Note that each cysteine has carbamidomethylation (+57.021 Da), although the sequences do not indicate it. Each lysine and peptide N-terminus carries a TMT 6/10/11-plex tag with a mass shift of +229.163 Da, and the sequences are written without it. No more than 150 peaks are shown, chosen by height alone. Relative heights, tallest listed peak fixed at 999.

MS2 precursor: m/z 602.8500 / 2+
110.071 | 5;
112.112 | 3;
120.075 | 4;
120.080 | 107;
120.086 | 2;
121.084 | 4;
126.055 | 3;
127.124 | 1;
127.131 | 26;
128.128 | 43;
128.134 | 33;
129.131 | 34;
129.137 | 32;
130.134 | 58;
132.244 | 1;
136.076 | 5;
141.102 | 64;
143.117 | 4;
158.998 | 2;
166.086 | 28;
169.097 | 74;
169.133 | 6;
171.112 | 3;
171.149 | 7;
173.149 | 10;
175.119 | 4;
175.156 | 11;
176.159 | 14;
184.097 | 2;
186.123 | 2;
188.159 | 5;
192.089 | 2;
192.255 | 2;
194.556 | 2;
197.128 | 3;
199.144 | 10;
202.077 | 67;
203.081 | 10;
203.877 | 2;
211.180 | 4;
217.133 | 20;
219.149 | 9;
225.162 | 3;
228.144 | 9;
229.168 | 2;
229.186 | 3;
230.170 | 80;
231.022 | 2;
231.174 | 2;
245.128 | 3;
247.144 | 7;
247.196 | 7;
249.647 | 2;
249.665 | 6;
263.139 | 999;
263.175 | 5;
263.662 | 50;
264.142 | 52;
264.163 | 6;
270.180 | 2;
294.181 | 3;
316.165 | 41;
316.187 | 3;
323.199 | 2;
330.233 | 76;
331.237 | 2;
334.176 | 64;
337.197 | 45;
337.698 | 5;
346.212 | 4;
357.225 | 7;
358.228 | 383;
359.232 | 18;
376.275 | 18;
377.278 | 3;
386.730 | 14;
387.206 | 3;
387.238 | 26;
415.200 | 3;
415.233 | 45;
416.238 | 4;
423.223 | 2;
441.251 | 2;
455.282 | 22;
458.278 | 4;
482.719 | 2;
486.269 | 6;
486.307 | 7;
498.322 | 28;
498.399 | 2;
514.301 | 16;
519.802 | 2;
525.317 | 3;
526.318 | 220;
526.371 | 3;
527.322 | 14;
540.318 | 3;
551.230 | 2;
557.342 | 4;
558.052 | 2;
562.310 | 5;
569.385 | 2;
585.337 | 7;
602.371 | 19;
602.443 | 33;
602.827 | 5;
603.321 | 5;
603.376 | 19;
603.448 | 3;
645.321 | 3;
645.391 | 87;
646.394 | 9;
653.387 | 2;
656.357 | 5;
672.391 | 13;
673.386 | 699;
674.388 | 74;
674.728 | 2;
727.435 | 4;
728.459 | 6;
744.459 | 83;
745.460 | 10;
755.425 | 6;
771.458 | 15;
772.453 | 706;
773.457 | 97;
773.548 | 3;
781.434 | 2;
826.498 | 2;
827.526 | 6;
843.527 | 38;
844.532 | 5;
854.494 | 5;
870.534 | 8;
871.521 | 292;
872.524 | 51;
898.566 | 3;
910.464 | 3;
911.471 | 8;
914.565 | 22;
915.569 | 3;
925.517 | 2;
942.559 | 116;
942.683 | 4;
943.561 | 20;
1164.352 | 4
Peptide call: QPAFVVAPF, 99%
Modifications: only the fixed ones
Formula: C57[13C]4H90N11[15N]O13
Calculated mass: 1203.6855 Da
Error: -0.0 ppm
Matched intensity: 88%
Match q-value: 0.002
From protein: Porin family protein (EU348_02495, A0A411DI92)
Neutral mass: 1203.685 Da
Peptide ends: one end was not made by the enzyme
Ions assigned: 120.080 = F immonium; 121.084 = F immonium iso1; 127.124 = reporter; 127.131 = reporter; 128.128 = reporter; 128.134 = reporter; 129.131 = reporter; 129.137 = reporter; 130.134 = reporter; 141.102 = int PA-CO; 143.117 = int VA-CO; 166.086 = y(1); 169.097 = int PA; 171.112 = int VA; 171.149 = int VV-CO; 199.144 = int VV; 219.149 = int FV-CO; 230.170 = whole tag; 231.174 = whole tag iso1; 245.128 = y(2)-H2O; 247.144 = int FV; 263.139 = y(2); 264.142 = y(2) iso1; 270.180 = int VVA; 316.165 = y(3)-H2O; 330.233 = a(1); 331.237 = a(1) iso1; 334.176 = y(3); 346.212 = int FVV; 358.228 = b(1); 359.232 = b(1) iso1; 415.233 = y(4)-H2O; 416.238 = y(4)-H2O iso1; 455.282 = b(2); 498.322 = a(3); 514.301 = int PAFVV; 526.318 = b(3); 527.322 = b(3) iso1; 585.337 = int PAFVVA; 645.391 = a(4); 646.394 = a(4) iso1; 656.357 = b(4)-NH3; 673.386 = b(4); 674.388 = b(4) iso1; 744.459 = a(5); 745.460 = a(5) iso1; 755.425 = b(5)-NH3; 772.453 = b(5); 773.457 = b(5) iso1; 843.527 = a(6); 844.532 = a(6) iso1; 854.494 = b(6)-NH3; 871.521 = b(6); 872.524 = b(6) iso1; 914.565 = a(7); 915.569 = a(7) iso1; 942.559 = b(7); 943.561 = b(7) iso1

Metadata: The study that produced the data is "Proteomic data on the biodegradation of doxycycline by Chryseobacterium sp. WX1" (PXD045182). The sample under study is from Chryseobacterium sp. P567. Recorded for this sample: strain: WX1; material: cells; time: 24 h; medium: doxycycline degradation medium. Protein cleavage by trypsin. Acquisition: HCD on Orbitrap Exploris 480.